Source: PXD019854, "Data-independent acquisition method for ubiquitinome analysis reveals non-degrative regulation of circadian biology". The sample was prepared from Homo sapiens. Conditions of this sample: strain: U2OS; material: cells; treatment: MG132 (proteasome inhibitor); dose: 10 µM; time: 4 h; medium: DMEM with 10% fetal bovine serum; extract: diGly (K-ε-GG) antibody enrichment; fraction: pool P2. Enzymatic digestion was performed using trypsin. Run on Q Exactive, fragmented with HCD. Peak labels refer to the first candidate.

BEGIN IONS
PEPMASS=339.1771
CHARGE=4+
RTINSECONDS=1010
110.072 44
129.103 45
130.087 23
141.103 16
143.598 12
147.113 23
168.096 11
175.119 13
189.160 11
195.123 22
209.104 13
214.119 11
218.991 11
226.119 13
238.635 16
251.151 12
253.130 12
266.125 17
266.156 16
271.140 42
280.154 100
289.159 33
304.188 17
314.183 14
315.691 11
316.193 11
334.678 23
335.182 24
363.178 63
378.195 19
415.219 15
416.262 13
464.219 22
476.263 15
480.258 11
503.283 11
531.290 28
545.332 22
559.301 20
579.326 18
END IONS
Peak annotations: y1+ +R = 175.119, y3+ +LQ = 416.262, y4+ +D = 531.290, y5++ +H = 334.678, y6++ +S = 378.195, y8++ +GD = 464.219, b2+ +AK[GG] = 314.183, imm H = 110.072
Rank 1: AK[GG]LGDSHDLQR
Posterior probability: 99%
Intensity explained: 20%; Cleavages seen: 7 of 10; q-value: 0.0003; From protein: Spectrin alpha chain, non-erythrocytic 1 (SPTAN1, Q13813); Residues: 1333-1343